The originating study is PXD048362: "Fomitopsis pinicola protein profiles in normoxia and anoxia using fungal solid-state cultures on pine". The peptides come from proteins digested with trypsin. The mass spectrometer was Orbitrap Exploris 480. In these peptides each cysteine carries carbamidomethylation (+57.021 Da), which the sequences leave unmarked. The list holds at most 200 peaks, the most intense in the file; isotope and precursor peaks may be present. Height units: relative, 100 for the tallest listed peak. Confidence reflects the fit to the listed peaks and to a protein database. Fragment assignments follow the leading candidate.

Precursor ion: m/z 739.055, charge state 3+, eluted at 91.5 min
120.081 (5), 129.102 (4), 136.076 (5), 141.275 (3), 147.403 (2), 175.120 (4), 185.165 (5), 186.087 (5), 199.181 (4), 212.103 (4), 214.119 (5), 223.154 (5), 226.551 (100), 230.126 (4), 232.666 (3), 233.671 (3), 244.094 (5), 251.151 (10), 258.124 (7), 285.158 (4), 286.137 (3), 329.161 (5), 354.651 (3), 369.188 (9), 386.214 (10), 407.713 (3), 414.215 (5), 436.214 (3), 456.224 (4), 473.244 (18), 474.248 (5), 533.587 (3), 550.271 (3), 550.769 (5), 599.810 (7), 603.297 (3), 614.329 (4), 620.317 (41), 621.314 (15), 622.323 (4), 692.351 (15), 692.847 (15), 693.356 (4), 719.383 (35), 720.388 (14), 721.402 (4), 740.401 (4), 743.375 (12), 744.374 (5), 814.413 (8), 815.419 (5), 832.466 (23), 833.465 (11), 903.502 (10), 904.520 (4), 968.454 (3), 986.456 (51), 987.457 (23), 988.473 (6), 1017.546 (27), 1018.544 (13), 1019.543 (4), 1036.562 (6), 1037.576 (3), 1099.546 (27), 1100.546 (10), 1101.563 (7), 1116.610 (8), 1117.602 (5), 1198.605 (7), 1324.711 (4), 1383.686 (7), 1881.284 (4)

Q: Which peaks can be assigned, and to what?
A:
ion	m/z
b(9)	986.46
y(5)	620.32
y(6)	719.38
y(9)	1017.55
b(10)	1099.55
y(7)	832.47
b(9) M+1	987.46
y(4)	473.24
b(13)^2	692.35
b(13)^2 M+1	692.85
y(6) M+1	720.39
y(9) M+1	1018.54
b(6)	743.38
y(7) M+1	833.47
b(10) M+1	1100.55
y(3)	386.21
b(2)	251.15
y(8)	903.50
y(3)-NH3	369.19
b(7)	814.41
y(10)	1116.61
b(11)^2	599.81
b(11)	1198.61
b(13)	1383.69
b(7) M+1	815.42
int VN	214.12
Imm-Y	136.08
b(6) M+1	744.37
int AGD	244.09
y(4) M+1	474.25
Imm-F	120.08
int NA	186.09
b(3)	414.22
a(2)	223.15
y(1)	175.12
y(9) M+2	1019.54
b(5)	614.33
int PN	212.10
y(4)-NH3	456.22
b(7)^2	407.71
y(5)-NH3	603.30
b(8)^2	436.21
b(9)-H2O	968.45
b(10)^2	550.27
int GDI	286.14

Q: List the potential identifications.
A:
* HLYSLEAGDIVNALVFSPNR - 99%

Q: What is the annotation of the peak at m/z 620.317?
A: The peak at m/z 620.317 is assigned to y(5), which represents the last 5 residues (FSPNR), charge 1+.

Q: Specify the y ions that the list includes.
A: y1, y3, y4, y5, y6, y7, y8, y9 and y10.

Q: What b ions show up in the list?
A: b2, b3, b5, b6, b7, b8, b9, b10, b11 and b13.